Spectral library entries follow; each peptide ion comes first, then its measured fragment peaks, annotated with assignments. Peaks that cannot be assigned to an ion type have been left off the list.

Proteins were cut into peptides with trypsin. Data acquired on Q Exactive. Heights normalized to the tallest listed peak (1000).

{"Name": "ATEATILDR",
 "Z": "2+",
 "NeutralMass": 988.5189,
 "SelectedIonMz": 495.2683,
 "peaks": [[102.06, 394, "imm. E"], [145.10, 387, "a2"], [155.08, 478, "b2-H2O"], [158.09, 84, "y1-NH3"], [173.09, 424, "b2"], [175.12, 785, "y1"], [187.14, 92, "internal TI-CO"], [197.13, 125, "internal TI-H2O"], [201.09, 33, "internal EA"], [203.10, 166, "internal TE-CO"], [213.09, 151, "internal TE-H2O"], [215.14, 145, "internal TI"], [231.10, 135, "internal TE"], [268.16, 86, "internal ATI-H2O"], [273.12, 132, "y2-NH3"], [284.12, 316, "b3-H2O"], [286.18, 39, "internal ATI"], [290.15, 156, "y2"], [302.13, 117, "b3"], [386.20, 134, "y3-NH3"], [403.23, 434, "y3"], [516.31, 425, "y4"], [617.36, 690, "y5"], [670.38, 92, "y6-H2O"], [688.40, 1000, "y6"], [817.44, 776, "y7"]]}
Reliability: secure